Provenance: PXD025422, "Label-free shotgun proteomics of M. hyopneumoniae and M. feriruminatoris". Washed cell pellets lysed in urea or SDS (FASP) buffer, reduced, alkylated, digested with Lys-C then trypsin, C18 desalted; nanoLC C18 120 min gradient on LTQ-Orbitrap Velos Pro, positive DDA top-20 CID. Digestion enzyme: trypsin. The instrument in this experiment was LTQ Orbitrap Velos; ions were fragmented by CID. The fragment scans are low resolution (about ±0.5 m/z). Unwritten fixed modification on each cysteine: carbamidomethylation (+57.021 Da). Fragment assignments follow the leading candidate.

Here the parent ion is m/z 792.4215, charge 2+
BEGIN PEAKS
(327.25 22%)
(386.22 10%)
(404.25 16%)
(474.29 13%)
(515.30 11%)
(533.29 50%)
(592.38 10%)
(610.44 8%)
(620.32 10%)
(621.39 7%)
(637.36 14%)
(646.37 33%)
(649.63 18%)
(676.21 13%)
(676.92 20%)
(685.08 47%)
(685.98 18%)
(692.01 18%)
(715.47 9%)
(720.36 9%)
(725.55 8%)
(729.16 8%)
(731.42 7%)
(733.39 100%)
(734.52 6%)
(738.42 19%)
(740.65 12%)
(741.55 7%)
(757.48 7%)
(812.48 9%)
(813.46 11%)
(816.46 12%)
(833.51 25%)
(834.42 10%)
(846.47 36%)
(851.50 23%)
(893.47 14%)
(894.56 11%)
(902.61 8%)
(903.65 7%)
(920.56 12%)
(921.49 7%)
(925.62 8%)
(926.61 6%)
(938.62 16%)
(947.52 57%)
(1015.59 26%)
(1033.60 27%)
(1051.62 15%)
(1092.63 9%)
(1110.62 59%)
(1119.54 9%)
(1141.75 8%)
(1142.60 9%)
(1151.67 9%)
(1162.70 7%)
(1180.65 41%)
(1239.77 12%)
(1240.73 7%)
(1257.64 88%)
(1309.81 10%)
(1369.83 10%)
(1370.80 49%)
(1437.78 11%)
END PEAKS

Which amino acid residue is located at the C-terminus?
Residue: lysine (K).

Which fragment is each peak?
{"404.25": "y3 +EQK", "533.29": "y4 +E", "646.37": "y5 +I", "733.39": "y6 +S", "846.47": "y7 +L", "947.52": "y8 +T", "1110.62": "y9 +Y", "1257.64": "y10 +F", "1370.80": "y11 +I", "327.25": "b3 +NVI", "474.29": "b4 +F", "637.36": "b5 +Y", "738.42": "b6 +T", "851.50": "b7 +L", "938.62": "b8 +S", "1051.62": "b9 +I", "1180.65": "b10 +E", "1309.81": "b11 +E", "1437.78": "b12 +Q", "386.22": "y3-H2O", "515.30": "y4-H2O", "1092.63": "y9-H2O", "676.92": "y11-H2O++", "620.32": "b5-NH3", "720.36": "b6-H2O", "833.51": "b7-H2O", "920.56": "b8-H2O", "1033.60": "b9-H2O", "1162.70": "b10-H2O", "734.52": "y6 isotope", "834.42": "b7-H2O isotope"}

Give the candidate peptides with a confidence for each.
NVIFYTLSIEEQK
Confidence in the match: confident
Other possibilities: nothing close